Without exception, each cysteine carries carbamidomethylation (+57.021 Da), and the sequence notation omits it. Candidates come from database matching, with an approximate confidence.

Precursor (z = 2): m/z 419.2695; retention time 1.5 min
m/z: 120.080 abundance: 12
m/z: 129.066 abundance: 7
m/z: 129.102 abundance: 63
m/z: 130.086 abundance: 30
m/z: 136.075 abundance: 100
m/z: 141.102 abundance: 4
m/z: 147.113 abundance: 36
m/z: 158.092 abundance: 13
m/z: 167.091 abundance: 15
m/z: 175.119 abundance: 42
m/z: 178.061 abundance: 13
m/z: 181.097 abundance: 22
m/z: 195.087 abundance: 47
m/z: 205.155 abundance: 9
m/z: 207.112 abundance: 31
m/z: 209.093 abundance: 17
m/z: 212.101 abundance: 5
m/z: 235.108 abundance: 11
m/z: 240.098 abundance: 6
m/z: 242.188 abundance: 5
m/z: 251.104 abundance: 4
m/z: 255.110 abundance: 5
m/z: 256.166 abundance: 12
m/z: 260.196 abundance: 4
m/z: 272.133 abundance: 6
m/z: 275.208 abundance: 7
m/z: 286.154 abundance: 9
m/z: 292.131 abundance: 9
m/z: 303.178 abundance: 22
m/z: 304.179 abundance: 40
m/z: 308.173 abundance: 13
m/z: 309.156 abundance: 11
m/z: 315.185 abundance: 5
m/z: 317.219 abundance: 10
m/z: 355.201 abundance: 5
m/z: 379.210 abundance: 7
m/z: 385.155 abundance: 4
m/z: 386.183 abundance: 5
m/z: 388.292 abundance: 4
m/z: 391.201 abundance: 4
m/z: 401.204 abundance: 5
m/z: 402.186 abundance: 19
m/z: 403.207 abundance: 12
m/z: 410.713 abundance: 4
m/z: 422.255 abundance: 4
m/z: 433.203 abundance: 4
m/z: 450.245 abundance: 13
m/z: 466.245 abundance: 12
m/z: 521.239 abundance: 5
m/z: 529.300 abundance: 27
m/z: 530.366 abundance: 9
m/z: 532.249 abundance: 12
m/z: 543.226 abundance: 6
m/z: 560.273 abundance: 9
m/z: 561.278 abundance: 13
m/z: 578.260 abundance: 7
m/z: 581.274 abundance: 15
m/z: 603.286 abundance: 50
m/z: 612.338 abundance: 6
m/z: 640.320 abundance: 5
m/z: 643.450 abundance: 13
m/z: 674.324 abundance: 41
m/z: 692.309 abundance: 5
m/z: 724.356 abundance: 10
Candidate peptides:
* GHIAALKK	99%
Modified residues: none; Elemental formula: C38H68N12O9; Calculated monoisotopic mass: 836.5232 Da; Precursor mass error: +1.5 ppm; Explained intensity: 26%; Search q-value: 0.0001; Organism: Mus musculus; Observed mass: 836.524 Da
Ions assigned:
m/z: 120.080 abundance: 12 ann: unassigned
m/z: 129.066 abundance: 7 ann: unassigned
m/z: 129.102 abundance: 63 ann: y1-H2O
m/z: 130.086 abundance: 30 ann: y1-NH3
m/z: 136.075 abundance: 100 ann: unassigned
m/z: 141.102 abundance: 4 ann: unassigned
m/z: 147.113 abundance: 36 ann: y1
m/z: 158.092 abundance: 13 ann: unassigned
m/z: 167.091 abundance: 15 ann: a2
m/z: 175.119 abundance: 42 ann: unassigned
m/z: 178.061 abundance: 13 ann: unassigned
m/z: 181.097 abundance: 22 ann: unassigned
m/z: 195.087 abundance: 47 ann: b2
m/z: 205.155 abundance: 9 ann: unassigned
m/z: 207.112 abundance: 31 ann: unassigned
m/z: 209.093 abundance: 17 ann: unassigned
m/z: 212.101 abundance: 5 ann: unassigned
m/z: 235.108 abundance: 11 ann: unassigned
m/z: 240.098 abundance: 6 ann: unassigned
m/z: 242.188 abundance: 5 ann: unassigned
m/z: 251.104 abundance: 4 ann: unassigned
m/z: 255.110 abundance: 5 ann: unassigned
m/z: 256.166 abundance: 12 ann: unassigned
m/z: 260.196 abundance: 4 ann: unassigned
m/z: 272.133 abundance: 6 ann: unassigned
m/z: 275.208 abundance: 7 ann: y2
m/z: 286.154 abundance: 9 ann: unassigned
m/z: 292.131 abundance: 9 ann: unassigned
m/z: 303.178 abundance: 22 ann: unassigned
m/z: 304.179 abundance: 40 ann: unassigned
m/z: 308.173 abundance: 13 ann: b3
m/z: 309.156 abundance: 11 ann: unassigned
m/z: 315.185 abundance: 5 ann: unassigned
m/z: 317.219 abundance: 10 ann: unassigned
m/z: 355.201 abundance: 5 ann: unassigned
m/z: 379.210 abundance: 7 ann: b4
m/z: 385.155 abundance: 4 ann: unassigned
m/z: 386.183 abundance: 5 ann: unassigned
m/z: 388.292 abundance: 4 ann: y3
m/z: 391.201 abundance: 4 ann: unassigned
m/z: 401.204 abundance: 5 ann: unassigned
m/z: 402.186 abundance: 19 ann: unassigned
m/z: 403.207 abundance: 12 ann: unassigned
m/z: 410.713 abundance: 4 ann: unassigned
m/z: 422.255 abundance: 4 ann: unassigned
m/z: 433.203 abundance: 4 ann: unassigned
m/z: 450.245 abundance: 13 ann: b5
m/z: 466.245 abundance: 12 ann: unassigned
m/z: 521.239 abundance: 5 ann: unassigned
m/z: 529.300 abundance: 27 ann: unassigned
m/z: 530.366 abundance: 9 ann: y5
m/z: 532.249 abundance: 12 ann: unassigned
m/z: 543.226 abundance: 6 ann: unassigned
m/z: 560.273 abundance: 9 ann: unassigned
m/z: 561.278 abundance: 13 ann: unassigned
m/z: 578.260 abundance: 7 ann: unassigned
m/z: 581.274 abundance: 15 ann: unassigned
m/z: 603.286 abundance: 50 ann: unassigned
m/z: 612.338 abundance: 6 ann: unassigned
m/z: 640.320 abundance: 5 ann: unassigned
m/z: 643.450 abundance: 13 ann: y6
m/z: 674.324 abundance: 41 ann: unassigned
m/z: 692.309 abundance: 5 ann: unassigned
m/z: 724.356 abundance: 10 ann: unassigned

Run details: Species: Mus musculus. Sample conditions: material: liver; extract: carbamyl-lysine peptide immunoenrichment. Peptides were generated by digestion with trypsin. Acquisition details: instrument Orbitrap Fusion Lumos, fragmentation HCD.